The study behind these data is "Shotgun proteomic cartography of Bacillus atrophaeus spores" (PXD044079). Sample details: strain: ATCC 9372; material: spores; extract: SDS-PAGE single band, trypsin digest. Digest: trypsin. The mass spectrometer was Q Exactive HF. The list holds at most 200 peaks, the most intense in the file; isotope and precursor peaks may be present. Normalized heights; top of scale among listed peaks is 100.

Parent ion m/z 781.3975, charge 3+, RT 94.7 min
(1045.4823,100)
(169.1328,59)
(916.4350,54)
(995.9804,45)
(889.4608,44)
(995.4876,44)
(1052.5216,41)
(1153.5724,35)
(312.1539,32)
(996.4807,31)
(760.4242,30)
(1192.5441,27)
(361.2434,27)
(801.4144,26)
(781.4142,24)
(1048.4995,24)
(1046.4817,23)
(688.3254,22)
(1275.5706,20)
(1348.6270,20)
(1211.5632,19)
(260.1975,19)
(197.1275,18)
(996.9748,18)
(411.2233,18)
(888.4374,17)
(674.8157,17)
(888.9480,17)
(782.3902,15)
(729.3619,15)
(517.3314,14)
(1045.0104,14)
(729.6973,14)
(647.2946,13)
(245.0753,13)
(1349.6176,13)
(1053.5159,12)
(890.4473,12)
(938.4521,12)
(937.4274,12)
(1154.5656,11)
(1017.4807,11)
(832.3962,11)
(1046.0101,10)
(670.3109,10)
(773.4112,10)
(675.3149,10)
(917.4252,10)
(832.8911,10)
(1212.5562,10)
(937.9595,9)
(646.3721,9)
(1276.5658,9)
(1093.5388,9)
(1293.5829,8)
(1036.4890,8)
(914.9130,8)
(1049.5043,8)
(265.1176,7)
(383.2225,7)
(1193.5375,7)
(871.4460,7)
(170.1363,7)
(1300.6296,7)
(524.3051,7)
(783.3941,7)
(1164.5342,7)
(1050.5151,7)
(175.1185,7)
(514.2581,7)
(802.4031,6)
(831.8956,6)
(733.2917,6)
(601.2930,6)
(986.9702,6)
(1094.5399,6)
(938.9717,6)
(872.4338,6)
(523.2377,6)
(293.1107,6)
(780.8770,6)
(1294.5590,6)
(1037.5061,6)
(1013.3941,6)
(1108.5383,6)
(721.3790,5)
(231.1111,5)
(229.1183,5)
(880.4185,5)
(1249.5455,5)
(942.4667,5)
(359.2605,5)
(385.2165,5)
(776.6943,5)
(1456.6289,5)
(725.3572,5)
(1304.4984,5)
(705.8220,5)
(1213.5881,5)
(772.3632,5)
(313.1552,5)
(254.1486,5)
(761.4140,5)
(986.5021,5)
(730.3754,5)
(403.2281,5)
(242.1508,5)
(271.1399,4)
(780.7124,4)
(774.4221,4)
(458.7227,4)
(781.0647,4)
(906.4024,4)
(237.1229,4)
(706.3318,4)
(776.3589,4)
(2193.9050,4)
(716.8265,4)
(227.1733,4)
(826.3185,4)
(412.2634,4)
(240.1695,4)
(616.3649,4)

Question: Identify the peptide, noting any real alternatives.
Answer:
1) GVPVDVINTVHYGTC(cam)NGAEVLK (confidence 99%)

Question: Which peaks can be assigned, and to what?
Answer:
- b3, 254.1486
- y2, 260.1975
- internal PVD, 312.1539
- internal PVD isotope, 313.1552
- y3, 359.2605
- internal VPVD, 411.2233
- internal PVDVI, 524.3051
- y6, 616.3649
- y12 2+, 674.8157
- y12 2+ isotope, 675.3149
- y20 3+, 729.3619
- y20 3+ isotope, 729.6973
- y15 2+, 831.8956
- y15 2+ isotope, 832.3962
- y15 2+ 2nd isotope, 832.8911
- y8-H2O, 872.4338
- y16 2+, 888.4374
- y8, 890.4473
- y17 2+, 937.9595
- y18-H2O 2+, 986.5021
- y18-NH3 2+, 986.9702
- y18 2+, 995.4876
- y18 2+ isotope, 995.9804
- y18 2+ 2nd isotope, 996.4807
- y18 2+ 3rd isotope, 996.9748
- y19-NH3 2+, 1036.4890
- y19 2+, 1045.0104
- y10, 1048.4995
- y10 isotope, 1049.5043
- y10 2nd isotope, 1050.5151
- y20 2+, 1093.5388
- y11, 1211.5632
- y11 isotope, 1212.5562
- y12, 1348.6270
Likely interfering peptide: RIDESSIDEFTYENEGVTLK (3+, m/z 782.37): y3 361.2434, b3 385.2165, b4 514.2581, y5 517.3314, b5 601.2930, y6 646.3721, b6 688.3254, y8 889.4608, b8 916.4350, y9 1052.5216, y10 1153.5724, b10 1192.5441, b11 1293.5829, y11 1300.6296